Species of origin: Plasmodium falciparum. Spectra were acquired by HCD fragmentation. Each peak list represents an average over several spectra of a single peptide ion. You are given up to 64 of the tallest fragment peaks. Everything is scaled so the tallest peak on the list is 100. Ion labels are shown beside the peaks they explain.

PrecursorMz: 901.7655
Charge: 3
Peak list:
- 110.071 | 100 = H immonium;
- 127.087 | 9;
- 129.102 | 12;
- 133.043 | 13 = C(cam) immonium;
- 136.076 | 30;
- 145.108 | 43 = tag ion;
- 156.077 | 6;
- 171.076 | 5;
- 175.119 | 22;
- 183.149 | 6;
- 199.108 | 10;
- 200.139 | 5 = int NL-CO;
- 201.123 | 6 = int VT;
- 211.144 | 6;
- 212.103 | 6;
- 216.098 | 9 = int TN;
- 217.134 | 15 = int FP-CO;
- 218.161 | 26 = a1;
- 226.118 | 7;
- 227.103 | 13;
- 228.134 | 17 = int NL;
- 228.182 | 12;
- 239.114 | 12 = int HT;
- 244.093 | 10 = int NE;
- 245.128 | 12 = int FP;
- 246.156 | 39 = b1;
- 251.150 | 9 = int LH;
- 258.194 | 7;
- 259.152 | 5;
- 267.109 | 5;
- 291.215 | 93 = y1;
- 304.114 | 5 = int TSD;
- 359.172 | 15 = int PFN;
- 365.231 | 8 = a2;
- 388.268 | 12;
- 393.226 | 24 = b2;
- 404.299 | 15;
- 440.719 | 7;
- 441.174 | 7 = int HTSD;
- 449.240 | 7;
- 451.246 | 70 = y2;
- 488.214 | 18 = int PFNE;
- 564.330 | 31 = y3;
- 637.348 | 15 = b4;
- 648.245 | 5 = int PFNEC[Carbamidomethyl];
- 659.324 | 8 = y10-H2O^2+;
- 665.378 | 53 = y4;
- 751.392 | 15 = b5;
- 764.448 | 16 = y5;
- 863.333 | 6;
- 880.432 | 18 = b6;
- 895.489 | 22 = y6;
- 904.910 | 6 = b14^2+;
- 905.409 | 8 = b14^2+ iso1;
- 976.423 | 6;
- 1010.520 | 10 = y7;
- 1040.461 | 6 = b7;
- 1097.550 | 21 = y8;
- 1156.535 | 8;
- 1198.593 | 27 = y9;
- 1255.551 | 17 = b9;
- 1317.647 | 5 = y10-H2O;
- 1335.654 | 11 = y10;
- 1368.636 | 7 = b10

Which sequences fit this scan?
* [iTRAQ4plex]-TFPFNEC[Carbamidomethyl]TNLHTSDMVTLC[Carbamidomethyl]K[iTRAQ4plex], 0.99

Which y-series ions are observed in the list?
y1, y2, y3, y4, y5, y6, y7, y8, y9 and y10.

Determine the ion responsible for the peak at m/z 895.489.
What appears at m/z 895.489 is y6, namely the last 6 residues (MVTLCK), charge 1+.

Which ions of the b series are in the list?
b1, b2, b4, b5, b6, b7, b9, b10 and b14.